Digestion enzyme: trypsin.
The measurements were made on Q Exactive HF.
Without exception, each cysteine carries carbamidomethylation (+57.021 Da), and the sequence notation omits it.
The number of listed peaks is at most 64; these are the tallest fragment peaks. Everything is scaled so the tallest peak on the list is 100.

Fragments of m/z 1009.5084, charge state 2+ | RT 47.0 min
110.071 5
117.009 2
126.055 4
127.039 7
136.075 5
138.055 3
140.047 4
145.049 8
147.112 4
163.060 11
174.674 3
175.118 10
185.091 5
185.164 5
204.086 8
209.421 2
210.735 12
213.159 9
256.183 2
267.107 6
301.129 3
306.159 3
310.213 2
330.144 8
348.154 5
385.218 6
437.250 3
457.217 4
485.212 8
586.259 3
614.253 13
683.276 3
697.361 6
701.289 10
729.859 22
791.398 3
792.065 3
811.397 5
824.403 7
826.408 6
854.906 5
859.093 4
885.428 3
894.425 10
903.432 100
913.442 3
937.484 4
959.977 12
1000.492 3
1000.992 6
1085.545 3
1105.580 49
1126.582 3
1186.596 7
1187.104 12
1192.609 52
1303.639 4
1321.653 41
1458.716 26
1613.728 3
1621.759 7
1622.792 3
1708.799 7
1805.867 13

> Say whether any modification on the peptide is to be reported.
Nope.

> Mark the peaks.
903.432 = y15++ | 1192.609 = y10 | 1105.580 = y9 | 1321.653 = y11 | 1458.716 = y12 | 729.859 = y12++ | 614.253 = int(PSYHE) | 1805.867 = y15 | 959.977 = y16++ | 175.118 = y1 | 701.289 = int(PSYHES) | 894.425 = y15-H2O++ | 213.159 = b2 | 485.212 = int(PSYH) | 330.144 = int(PSY-H2O) | 1708.799 = y14 | 824.403 = y6 | 1621.759 = y13 | 826.408 = b7 | 697.361 = b6 | 1000.992 = precursor-NH3++ | 267.107 = int(HE) | 136.075 = immonium Y | 185.164 = a2 | 811.397 = y13++ | 854.906 = y14++ | 185.091 = int(PS) | 110.071 = immonium H | 348.154 = int(PSY) | 937.484 = y7 | 1303.639 = y11-H2O | 457.217 = b8++ | 437.250 = y3 | 791.398 = b14++ | 913.442 = b8 | 1000.492 = precursor-H2O++ | 301.129 = int(YH) | 310.213 = b3

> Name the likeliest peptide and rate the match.
  VLPSYHESPALCQVYVR (99%)

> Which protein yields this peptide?
MAGUK p55 subfamily member 6-like isoform X1 (LOC116295784, A0A6P8HW41, Actinia tenebrosa), residues 217 to 233.

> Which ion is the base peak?
The signal at m/z 903.432 corresponds to y15++, namely the last 15 residues (PSYHESPALCQVYVR), charge 2+.